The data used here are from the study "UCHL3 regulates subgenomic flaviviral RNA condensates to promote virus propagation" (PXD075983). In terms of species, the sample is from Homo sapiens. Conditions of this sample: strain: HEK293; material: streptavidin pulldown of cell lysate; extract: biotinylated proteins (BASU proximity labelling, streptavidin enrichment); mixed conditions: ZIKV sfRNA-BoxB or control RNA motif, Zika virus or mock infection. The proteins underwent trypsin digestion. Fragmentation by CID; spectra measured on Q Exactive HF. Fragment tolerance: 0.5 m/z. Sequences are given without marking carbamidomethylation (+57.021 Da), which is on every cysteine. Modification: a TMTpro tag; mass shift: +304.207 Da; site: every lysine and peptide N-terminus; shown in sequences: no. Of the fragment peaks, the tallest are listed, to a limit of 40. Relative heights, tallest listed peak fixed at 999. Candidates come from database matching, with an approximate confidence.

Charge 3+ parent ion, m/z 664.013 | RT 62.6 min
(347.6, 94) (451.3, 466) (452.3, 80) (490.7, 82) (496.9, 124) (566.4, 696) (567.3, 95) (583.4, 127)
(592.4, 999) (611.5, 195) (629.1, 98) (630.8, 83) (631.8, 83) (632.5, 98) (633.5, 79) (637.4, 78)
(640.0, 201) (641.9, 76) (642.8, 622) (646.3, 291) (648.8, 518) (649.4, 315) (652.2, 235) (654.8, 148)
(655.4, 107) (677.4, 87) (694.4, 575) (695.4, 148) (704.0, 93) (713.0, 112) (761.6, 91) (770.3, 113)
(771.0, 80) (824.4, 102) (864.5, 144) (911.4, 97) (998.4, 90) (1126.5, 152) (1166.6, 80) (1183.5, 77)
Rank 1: SDTTDSSQGLQDK
Probability: 99%
Chemical formula: C69[13C]14H138N18[15N]4O33 | Matched intensity: 68% | Cleavages seen: 8 of 12 | Source protein: Zinc finger C3H1 domain-containing protein (ZFC3H1, O60293) | Stretches of unproven order: S1-D5
Peak assignments: y3++ (347.6), y1 (451.3), y1 iso1 (452.3), y6++ (496.9), y2 (566.4), y2 iso1 (567.3), b9-H2O++ (583.4), b9++ (592.4), y9-H2O++ (632.5), b10-H2O++ (640.0), b10++ (648.8), y3-NH3 (677.4), y3 (694.4), y3 iso1 (695.4), b11-H2O++ (704.0), b11++ (713.0), b12-H2O++ (761.6), b12++ (770.3), b5 (824.4), y5 (864.5), b6 (911.4), b7 (998.4), b8 (1126.5), y8 (1166.6), b9 (1183.5)